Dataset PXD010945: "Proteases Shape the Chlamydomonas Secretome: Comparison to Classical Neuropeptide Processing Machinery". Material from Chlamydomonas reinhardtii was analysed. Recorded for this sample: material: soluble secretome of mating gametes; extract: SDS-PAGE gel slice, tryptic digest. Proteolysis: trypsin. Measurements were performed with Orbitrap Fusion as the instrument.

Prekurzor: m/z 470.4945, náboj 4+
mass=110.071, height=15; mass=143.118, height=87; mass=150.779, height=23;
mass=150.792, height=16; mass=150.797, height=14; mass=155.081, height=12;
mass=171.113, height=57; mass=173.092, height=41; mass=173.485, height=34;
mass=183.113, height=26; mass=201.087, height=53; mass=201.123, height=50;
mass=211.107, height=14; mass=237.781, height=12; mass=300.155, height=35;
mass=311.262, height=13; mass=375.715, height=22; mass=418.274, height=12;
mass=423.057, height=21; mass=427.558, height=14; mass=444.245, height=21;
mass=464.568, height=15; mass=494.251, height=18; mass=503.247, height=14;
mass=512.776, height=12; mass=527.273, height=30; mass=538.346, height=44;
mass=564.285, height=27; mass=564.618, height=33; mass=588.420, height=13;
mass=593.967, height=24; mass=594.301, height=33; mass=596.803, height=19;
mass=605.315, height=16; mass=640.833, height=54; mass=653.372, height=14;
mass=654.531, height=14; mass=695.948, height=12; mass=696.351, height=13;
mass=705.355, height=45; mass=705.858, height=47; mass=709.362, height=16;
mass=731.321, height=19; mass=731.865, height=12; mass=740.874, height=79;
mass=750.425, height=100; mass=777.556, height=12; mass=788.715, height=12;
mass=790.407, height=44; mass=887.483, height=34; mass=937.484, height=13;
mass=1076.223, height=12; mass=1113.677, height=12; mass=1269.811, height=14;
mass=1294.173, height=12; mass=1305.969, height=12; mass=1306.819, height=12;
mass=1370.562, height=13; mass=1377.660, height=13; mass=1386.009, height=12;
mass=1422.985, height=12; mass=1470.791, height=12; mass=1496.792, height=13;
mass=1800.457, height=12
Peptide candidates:
1) VAEVAEAQGHHPDLHLR | 99%
PTMs: none; Chemical formula: C81H127N27O25; Calculated monoisotopic mass: 1877.9496 Da; Share of listed intensity explained: 62%; Backbone bonds with an ion: 12 of 16; Protein match: 4a-hydroxytetrahydrobiopterin dehydratase (CHLRE_04g223800v5, A0A2K3DUF5); Residues: 77-93; Organism: Chlamydomonas reinhardtii; Observed mass: 1877.949 Da; Stretches of unproven order: Q8-G9, L14-R17
Peak labels: 750.425 = y6, 143.118 = a2, 740.874 = y13(2+), 171.113 = b2, 640.833 = y11(2+), 201.087 = internal-AE, 705.858 = y12(2+)+i, 705.355 = y12(2+), 538.346 = y4, 790.407 = y14(2+), 173.092 = internal-AE-28, 300.155 = b3, 887.483 = y7, 594.301 = y16(3+)+i, 527.273 = y14(3+), 593.967 = y16(3+), 375.715 = y6(2+), 444.245 = y7(2+), 596.803 = y10-17(2+), 494.251 = y13(3+), 605.315 = y10(2+), 110.071 = imm H, 653.372 = y5, 427.558 = y11(3+), 696.351 = y12-18(2+), 731.865 = y13-18(2+), 512.776 = y8(2+)